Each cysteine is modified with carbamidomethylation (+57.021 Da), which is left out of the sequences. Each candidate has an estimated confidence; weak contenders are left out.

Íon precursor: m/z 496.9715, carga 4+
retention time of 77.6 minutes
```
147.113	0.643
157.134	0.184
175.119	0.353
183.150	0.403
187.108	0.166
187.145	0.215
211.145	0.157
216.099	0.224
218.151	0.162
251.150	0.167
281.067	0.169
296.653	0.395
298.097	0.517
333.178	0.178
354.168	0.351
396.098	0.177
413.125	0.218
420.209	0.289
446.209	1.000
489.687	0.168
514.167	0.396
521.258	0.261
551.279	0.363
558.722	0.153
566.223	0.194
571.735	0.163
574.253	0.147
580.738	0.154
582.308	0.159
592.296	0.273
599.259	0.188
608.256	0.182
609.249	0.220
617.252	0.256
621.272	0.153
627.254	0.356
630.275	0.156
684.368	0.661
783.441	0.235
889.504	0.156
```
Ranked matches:
1. CHDTLVVDTATAAATSGEK with a calcium ion in place of two protons (+37.947 Da) (unlocalised) - 90%
Taxon: Caenorhabditis elegans; Observed mass: 1983.857 Da
Assignments: 147.11 -> y1 | 296.65 -> y6^2 | 298.10 -> b2 | 333.18 -> y3 | 413.13 -> b3 | 420.21 -> y4 | 489.69 -> b8^2 | 514.17 -> b4 | 521.26 -> y5 | 571.74 -> y12-18^2 | 580.74 -> y12^2 | 592.30 -> y6 | 599.26 -> a5 | 609.25 -> b5-18 | 617.25 -> b11-18^2 | 621.27 -> y13-18^2 | 627.25 -> b5 | 630.28 -> y13^2

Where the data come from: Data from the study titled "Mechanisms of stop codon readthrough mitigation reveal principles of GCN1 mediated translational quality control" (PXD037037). Species listed for the study: Caenorhabditis elegans and Homo sapiens. Digestion of the proteins employed trypsin. Instrument used: Q Exactive HF. Fragmentation used: HCD.